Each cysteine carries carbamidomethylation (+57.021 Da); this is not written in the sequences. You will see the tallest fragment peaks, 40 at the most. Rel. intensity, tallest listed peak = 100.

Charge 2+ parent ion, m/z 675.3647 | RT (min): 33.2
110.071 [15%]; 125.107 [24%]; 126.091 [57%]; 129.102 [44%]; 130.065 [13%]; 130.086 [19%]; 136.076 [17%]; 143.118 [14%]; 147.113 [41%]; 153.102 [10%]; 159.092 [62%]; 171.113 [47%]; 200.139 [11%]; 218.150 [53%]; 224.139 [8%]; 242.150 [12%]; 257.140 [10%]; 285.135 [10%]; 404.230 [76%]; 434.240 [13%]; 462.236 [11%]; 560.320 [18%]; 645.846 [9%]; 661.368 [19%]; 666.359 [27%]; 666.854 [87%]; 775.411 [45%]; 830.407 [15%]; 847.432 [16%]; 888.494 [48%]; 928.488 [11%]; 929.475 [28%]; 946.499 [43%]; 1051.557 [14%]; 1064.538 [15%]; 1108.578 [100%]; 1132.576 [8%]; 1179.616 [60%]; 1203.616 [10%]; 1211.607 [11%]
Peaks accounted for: {"147.113": "y1", "218.150": "y2", "404.230": "y3", "560.320": "y5", "661.368": "y6", "775.411": "y7", "888.494": "y8", "1051.557": "y9", "1108.578": "y10", "1179.616": "y11", "171.113": "b1", "242.150": "b2", "462.236": "b4", "847.432": "b8", "946.499": "b9", "1132.576": "b10", "1203.616": "b11", "129.102": "y1-18", "130.086": "y1-17", "200.139": "y2-18", "224.139": "b2-18", "830.407": "b8-17", "928.488": "b9-18", "929.475": "b9-17", "143.118": "a1", "434.240": "a4", "666.359": "p-18^2", "666.854": "p-17^2", "136.076": "imm(Y)", "159.092": "imm(W)"}
Call: [+42.0106]-KAGYLNTGVWAK, 90%
Modified residues: acetylation on the N-terminus | Chemical formula: C63H96N16O17 | Explained intensity: 85% | Cleavages seen: 11 of 11 | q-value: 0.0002 | Organism: Prevotella intermedia | Order taken from the database: none

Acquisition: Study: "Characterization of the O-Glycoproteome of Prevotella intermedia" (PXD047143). Sample from Prevotella intermedia ATCC 25611 = DSM 20706. The sample: strain: ATCC 25611. The proteins had been digested by trypsin. Spectra were acquired on Orbitrap Fusion Lumos.